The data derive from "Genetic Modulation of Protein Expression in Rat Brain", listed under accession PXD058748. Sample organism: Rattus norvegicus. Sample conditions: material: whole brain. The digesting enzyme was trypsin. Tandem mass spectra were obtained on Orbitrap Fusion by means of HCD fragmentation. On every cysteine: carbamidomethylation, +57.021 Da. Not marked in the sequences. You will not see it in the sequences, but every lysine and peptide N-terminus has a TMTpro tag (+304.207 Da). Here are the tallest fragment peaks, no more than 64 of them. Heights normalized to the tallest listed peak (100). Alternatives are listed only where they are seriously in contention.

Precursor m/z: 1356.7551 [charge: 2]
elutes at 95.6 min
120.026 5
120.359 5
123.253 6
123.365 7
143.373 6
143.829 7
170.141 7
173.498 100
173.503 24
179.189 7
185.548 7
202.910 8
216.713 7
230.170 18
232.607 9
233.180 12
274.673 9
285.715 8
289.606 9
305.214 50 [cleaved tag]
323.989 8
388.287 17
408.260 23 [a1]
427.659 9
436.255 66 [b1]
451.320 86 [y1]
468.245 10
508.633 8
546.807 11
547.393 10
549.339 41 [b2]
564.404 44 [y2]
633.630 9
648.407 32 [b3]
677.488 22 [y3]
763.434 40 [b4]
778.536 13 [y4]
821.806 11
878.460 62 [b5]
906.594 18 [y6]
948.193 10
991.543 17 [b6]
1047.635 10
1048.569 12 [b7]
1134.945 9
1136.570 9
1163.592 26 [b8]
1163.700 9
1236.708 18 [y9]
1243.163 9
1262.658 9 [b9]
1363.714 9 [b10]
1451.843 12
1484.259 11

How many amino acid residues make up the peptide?
Its length is 20 residues.

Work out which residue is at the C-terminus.
K (lysine).

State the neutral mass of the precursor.
2711.496 Da = 2 × (m/z − 1.00728).

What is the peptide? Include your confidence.
MLVDDIGDVTITNDGATILK [99%]

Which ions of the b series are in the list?
b1, b2, b3, b4, b5, b6, b7, b8, b9 and b10.